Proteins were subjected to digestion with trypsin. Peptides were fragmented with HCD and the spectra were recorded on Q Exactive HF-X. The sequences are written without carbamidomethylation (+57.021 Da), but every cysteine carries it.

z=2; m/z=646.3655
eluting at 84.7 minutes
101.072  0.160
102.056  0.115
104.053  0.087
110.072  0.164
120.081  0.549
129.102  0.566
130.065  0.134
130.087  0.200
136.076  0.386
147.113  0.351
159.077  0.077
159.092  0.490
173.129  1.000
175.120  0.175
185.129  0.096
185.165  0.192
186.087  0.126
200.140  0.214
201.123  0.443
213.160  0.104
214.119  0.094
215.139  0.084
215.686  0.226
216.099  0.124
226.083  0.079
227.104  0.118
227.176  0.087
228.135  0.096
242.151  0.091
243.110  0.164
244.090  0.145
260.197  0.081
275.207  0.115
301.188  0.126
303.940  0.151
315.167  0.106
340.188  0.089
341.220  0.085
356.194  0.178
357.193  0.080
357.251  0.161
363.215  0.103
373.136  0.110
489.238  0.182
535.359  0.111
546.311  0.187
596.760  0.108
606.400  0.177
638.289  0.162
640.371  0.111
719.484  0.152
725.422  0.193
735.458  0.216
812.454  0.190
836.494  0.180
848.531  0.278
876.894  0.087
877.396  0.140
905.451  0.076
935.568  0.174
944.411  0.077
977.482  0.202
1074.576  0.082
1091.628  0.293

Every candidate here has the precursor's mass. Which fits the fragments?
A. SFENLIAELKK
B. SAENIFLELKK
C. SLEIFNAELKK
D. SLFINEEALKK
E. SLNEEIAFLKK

Candidate E: SLNEEIAFLKK. The matched b and y ions number 2 for A, 3 for B, 5 for C, 5 for D and 10 for E.

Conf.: near certain
Interpreted peaks: 102.06 = immonium E, 120.08 = immonium F, 129.10 = y1-H2O, 130.09 = y1-NH3, 147.11 = y1, 173.13 = a2, 201.12 = b2, 275.21 = y2, 315.17 = b3, 373.14 = internal NEE, 535.36 = y4, 546.31 = y9(2+), 606.40 = y5, 719.48 = y6, 848.53 = y7, 1074.58 = y9-NH3, 1091.63 = y9